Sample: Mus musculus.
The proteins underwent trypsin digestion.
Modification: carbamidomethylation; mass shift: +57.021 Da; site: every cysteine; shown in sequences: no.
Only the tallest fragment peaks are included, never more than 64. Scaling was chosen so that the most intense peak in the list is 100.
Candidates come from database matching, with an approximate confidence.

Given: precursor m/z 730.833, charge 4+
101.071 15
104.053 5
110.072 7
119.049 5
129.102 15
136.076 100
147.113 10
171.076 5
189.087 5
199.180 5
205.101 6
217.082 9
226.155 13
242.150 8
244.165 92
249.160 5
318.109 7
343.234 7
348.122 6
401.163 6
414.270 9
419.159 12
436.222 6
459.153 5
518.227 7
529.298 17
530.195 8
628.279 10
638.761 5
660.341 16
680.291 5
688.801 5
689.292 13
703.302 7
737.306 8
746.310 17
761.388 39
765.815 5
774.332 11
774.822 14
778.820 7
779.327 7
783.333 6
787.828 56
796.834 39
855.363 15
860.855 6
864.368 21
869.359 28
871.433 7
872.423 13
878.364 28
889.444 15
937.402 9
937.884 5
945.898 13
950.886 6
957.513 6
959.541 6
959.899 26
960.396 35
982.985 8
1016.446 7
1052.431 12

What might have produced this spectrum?
TDTTFHAYDSHTNTYYLQTMDAVPK (confidence 0.99)

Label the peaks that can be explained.
147.113 y1
244.165 y2
343.234 y3
414.270 y4
529.298 y5
660.341 y6
761.388 y7
889.444 y8
217.082 b2
703.302 b6
937.402 b8
1052.431 b9
638.761 b11^2
689.292 b12^2
746.310 b13^2
796.834 b14^2
878.364 b15^2
959.899 b16^2
1016.446 b17^2
129.102 y1-H2O
226.155 y2-H2O
871.433 y8-H2O
872.423 y8-NH3
436.222 y8-H2O^2
401.163 b4-H2O
680.291 b12-H2O^2
737.306 b13-H2O^2
787.828 b14-H2O^2
869.359 b15-H2O^2
950.886 b16-H2O^2
189.087 a2
242.150 int LQ
318.109 int MDA
348.122 int TMD
419.159 int TMDA
101.071 imm. Q
104.053 imm. M
110.072 imm. H
136.076 imm. Y
960.396 b16^2+i

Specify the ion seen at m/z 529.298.
That's y5 at m/z 529.298, in other words the last 5 residues (DAVPK), charge 1+.

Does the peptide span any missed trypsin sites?
Zero missed sites.

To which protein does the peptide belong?
Solute carrier family 12, member 1 (Slc12a1, A2AQ50), residues 78 to 102.

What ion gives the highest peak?
The peak at m/z 136.076 is the ion imm. Y, which here means the immonium ion of tyrosine.